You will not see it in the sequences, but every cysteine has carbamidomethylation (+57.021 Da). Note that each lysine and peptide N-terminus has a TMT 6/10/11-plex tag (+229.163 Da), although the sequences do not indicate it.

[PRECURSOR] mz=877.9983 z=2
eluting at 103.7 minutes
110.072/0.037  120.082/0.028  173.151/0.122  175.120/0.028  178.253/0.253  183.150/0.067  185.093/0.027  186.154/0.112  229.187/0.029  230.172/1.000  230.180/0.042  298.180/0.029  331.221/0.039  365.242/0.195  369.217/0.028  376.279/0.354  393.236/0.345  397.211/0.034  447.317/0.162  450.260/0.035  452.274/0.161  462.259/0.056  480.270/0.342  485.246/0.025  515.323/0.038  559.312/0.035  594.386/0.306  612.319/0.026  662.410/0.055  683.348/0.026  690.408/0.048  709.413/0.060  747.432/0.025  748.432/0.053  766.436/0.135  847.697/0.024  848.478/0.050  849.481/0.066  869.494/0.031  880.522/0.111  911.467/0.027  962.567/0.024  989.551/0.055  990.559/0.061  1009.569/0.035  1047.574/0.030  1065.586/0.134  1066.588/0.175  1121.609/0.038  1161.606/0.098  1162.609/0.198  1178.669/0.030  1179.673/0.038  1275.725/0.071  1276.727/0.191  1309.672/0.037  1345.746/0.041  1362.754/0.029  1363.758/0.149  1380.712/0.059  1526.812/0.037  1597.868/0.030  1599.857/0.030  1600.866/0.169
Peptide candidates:
1. YSPIGELGDFAK	very high, 99%
Formula: C76[13C]8H129N15[15N]2O23
Mass error: +9.3 ppm
Intensity explained: 65%
Cleavages seen: 10 of 11
Protein: Transcriptional regulator, AbrB family (Dhaf_0133, B8FZB9)
Position in protein: 49-60
Species: Desulfitobacterium hafniense
Residues the ladder does not order: E6-L7
Peak identities: Imm-F at 120.082, int. SP at 185.093, intact tag at 230.172, int. SPI at 298.180, a_1 at 365.242, y_1 at 376.279, b_1 at 393.236, int. PIGE at 397.211, y_2 at 447.317, a_2 at 452.274, b_2-H2O at 462.259, b_2 at 480.270, b_3-H2O at 559.312, y_3 at 594.386, a_4 at 662.410, b_4 at 690.408, y_4 at 709.413, b_5 at 747.432, y_5-H2O at 748.432, y_5 at 766.436, b_7 at 989.551, y_7-H2O at 990.559, y_8-H2O at 1047.574, y_8 at 1065.586, y_8 13C at 1066.588, b_9 at 1161.606, y_9 at 1178.669, y_9 13C at 1179.673, y_10 at 1275.725, y_11 at 1362.754

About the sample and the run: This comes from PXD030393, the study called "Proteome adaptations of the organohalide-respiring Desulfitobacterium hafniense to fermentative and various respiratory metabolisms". The sample was taken from Desulfitobacterium hafniense DCB-2. Experimental condition: strain: DCB-2; material: cells; extract: OFF-Gel peptide fraction; fraction: 02. Digestion of the proteins employed trypsin. Instrument = Orbitrap Fusion Lumos; fragmentation = HCD.